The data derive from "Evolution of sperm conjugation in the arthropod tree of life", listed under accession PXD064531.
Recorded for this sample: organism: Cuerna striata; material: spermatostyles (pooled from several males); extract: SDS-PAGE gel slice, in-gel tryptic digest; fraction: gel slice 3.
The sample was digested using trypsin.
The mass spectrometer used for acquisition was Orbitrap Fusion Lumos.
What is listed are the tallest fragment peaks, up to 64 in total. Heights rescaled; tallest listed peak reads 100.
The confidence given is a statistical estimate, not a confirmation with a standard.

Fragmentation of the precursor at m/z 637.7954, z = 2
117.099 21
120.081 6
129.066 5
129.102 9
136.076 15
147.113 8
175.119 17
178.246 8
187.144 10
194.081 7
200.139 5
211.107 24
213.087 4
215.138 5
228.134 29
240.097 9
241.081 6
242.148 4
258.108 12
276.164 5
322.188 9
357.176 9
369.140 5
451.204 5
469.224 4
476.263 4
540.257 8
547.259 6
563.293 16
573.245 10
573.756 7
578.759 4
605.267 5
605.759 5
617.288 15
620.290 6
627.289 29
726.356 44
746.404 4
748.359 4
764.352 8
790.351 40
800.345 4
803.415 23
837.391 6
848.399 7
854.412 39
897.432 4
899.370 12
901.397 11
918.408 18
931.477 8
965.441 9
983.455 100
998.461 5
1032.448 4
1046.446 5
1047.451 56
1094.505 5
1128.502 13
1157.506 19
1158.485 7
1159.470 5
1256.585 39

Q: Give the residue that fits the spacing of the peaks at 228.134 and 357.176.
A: Gap: 129.042 | Match: glutamate (E) | Residue mass: 129.043

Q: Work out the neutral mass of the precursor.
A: The calculation (m/z − 1.00728) × 2 returns 1273.576 Da.

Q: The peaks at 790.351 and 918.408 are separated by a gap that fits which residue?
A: For a gap of 128.057, the match is glutamine (Q), with residue mass 128.059.

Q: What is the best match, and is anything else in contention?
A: VQEQYSAM(+15.99)FR
P(correct): 99%

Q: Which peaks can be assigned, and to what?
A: 120.081 is immonium F, 136.076 is immonium Y, 175.119 is y1, 200.139 is a2, 211.107 is b2-NH3, 228.134 is b2, 322.188 is y2, 357.176 is b3, 451.204 is y7-NH3²⁺, 469.224 is y3, 476.263 is y4-CH4SO, 540.257 is y4, 563.293 is y5-CH4SO, 627.289 is y5, 726.356 is y6-CH4SO, 790.351 is y6, 854.412 is y7-CH4SO, 901.397 is y7-NH3, 918.408 is y7, 983.455 is y8-CH4SO, 1047.451 is y8, 1157.506 is y9-H2O, 1158.485 is y9-NH3

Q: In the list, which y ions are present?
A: y1, y2, y3, y4, y5, y6, y7 and y8.